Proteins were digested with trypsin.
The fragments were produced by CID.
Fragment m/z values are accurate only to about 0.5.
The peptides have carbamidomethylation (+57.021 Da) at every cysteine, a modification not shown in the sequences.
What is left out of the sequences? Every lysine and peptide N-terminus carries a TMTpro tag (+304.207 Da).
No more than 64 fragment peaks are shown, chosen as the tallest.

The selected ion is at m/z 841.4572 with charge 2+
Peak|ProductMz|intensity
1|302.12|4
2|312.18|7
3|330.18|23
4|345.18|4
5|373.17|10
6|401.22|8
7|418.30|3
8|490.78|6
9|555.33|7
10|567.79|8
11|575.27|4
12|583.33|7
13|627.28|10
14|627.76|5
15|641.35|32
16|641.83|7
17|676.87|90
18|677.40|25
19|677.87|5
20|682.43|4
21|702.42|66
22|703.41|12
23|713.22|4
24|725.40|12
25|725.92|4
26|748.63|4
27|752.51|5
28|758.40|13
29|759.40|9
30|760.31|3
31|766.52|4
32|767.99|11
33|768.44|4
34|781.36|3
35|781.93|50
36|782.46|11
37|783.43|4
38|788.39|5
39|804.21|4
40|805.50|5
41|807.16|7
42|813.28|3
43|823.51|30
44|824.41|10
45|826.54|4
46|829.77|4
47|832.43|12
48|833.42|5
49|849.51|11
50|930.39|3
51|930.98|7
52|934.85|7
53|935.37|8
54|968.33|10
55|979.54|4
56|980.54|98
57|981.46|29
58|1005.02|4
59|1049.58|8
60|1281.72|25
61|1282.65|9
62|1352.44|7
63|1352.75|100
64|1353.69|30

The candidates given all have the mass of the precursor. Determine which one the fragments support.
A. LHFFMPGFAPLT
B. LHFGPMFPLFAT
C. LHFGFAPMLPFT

Option: A; peptide: LHFFMPGFAPLT.

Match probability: 99%
Peak annotations: 312.18 y3-H2O; 330.18 y3; 401.22 y4; 418.30 b1; 555.33 b2; 641.35 b8 2+; 676.87 b9 2+; 702.42 y7 or b3; 725.40 b10 2+; 781.93 b11 2+; 832.43 prec-H2O 2+; 849.51 b4; 980.54 y9 or b5; 1049.58 a6; 1281.72 b8; 1282.65 b8 isotope; 1352.75 b9; 1353.69 b9 isotope